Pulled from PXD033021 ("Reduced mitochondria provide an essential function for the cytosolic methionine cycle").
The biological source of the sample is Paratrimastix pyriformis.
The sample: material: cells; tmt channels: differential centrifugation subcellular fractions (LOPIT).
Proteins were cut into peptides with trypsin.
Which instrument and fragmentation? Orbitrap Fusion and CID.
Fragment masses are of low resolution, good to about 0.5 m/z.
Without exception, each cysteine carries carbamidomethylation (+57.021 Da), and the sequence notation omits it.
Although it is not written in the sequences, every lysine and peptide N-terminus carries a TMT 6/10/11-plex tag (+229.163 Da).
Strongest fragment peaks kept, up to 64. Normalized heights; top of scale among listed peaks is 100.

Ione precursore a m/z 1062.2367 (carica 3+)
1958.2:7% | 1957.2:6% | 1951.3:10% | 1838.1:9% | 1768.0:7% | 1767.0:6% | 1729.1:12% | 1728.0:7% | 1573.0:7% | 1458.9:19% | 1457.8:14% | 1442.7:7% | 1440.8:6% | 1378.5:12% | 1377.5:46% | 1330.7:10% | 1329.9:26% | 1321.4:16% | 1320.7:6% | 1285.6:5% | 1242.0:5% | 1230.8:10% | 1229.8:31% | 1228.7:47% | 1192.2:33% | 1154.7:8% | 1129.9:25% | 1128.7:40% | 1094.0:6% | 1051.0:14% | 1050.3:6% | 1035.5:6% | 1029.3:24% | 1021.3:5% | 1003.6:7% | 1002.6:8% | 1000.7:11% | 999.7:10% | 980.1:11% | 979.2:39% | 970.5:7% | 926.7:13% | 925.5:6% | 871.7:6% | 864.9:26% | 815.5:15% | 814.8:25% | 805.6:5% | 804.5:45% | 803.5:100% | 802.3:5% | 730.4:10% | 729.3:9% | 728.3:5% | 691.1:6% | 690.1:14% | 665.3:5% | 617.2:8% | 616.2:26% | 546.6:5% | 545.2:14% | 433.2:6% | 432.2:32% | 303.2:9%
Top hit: EALFIPVEPFAQGVQTPECLLALEQR (very strong, 99%)
Mods: only the fixed ones
Elemental formula: C142[13C]4H231N34[15N]O42S
Monoisotopic mass: 3183.6841 Da
Precursor mass error: +1.3 ppm
Share of listed intensity explained: 66%
Backbone bonds with an ion: 14 of 25
Precursor neutral mass: 3183.688 Da
Fragment ions: b5 = 803.5, y10 or b20(2+) = 1228.7, b23(2+) = 1377.5, b5 M+1 = 804.5, b8 = 1128.7, b16(2+) = 979.2, y3 = 432.2, b14(2+) = 864.9, y5 = 616.2, y11 = 1329.9, b8 M+1 = 1129.9, b13(2+) = 814.8, y18(2+) = 1029.3, y12 = 1457.8, y4 = 545.2, b7 = 999.7, y11 M+1 = 1330.7, y2 = 303.2, b15-H2O = 1838.1, y6 = 729.3, y5 M+1 = 617.2, y8 = 1002.6, b14 = 1728.0, b16 M+1 = 1958.2, b16 = 1957.2, y12-NH3 = 1440.8, y15(2+) = 871.7, y3 M+1 = 433.2, y19(2+) = 1094.0, b22(2+) = 1320.7, b21(2+) = 1285.6, y11(2+) = 665.3